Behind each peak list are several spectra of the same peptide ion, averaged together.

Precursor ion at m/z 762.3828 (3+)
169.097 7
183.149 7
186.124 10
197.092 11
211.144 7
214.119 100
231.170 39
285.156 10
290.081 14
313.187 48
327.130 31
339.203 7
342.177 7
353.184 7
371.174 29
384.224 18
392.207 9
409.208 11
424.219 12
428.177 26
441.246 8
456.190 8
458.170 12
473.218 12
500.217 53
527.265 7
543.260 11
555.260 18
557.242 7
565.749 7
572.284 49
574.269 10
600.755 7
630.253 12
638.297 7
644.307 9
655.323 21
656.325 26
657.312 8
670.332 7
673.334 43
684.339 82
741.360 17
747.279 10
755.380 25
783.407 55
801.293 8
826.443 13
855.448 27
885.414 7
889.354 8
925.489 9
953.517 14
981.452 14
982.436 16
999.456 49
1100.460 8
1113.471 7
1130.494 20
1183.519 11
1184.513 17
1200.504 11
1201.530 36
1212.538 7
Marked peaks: 169.097 is int AP; 183.149 is int PL-CO; 186.124 is a2; 197.092 is b2-NH3; 211.144 is int PL; 214.119 is b2; 231.170 is y2; 285.156 is int NVA; 290.081 is int C[Carbamidomethyl]E; 313.187 is b3; 327.130 is int PDN; 342.177 is int NVAG; 371.174 is int PLC[Carbamidomethyl]; 384.224 is b4; 424.219 is b5-NH3; 428.177 is int TPDN; 441.246 is b5; 458.170 is int PDNM; 500.217 is int PLC[Carbamidomethyl]E; 555.260 is b6-NH3; 572.284 is b6; 655.323 is b7-H2O; 673.334 is b7; 684.339 is int PLC[Carbamidomethyl]EAI; 885.414 is b9; 981.452 is b10-H2O; 982.436 is b10-NH3; 999.456 is b10; 1113.471 is b11-NH3; 1130.494 is b11; 1183.519 is b12-H2O; 1184.513 is b12-NH3; 1201.530 is b12
Hits:
1. VNVAGMTPDNMAPLC[Carbamidomethyl]EAIVAVL (prob. 99%)
Formula: C98H165N25O31S3
Share of listed intensity explained: 69%
Bond coverage: 11 of 21
From protein: Aspartate aminotransferase (aspC, P00509)
Protein positions: 375-396
Taxon: Escherichia coli
Residues the ladder does not order: V1-N2, P8-D9, P13-A20, V21-L22

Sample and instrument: The sample under study is from Escherichia coli. Method used for fragmentation: HCD.